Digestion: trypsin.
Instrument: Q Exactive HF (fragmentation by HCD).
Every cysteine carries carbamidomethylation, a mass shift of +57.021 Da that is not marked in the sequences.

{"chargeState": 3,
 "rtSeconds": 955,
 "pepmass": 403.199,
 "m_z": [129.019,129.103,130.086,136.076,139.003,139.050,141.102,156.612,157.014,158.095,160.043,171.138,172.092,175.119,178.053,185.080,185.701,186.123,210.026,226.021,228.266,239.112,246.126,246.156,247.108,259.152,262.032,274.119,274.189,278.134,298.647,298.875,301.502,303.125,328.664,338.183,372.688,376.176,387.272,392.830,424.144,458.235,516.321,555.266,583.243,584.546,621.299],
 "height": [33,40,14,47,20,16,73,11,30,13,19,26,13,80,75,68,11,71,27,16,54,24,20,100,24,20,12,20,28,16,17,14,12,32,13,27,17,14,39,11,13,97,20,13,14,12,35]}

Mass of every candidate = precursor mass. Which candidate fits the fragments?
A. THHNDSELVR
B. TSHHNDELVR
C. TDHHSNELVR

THHNDSELVR, choice A.

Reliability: almost certain, 99%
Annotated peaks: 158.095 (y(1)-NH3), 175.119 (y(1)), 239.112 (b(2)), 274.189 (y(2)), 303.125 (b(5)^2+), 376.176 (b(3)), 387.272 (y(3)), 516.321 (y(4))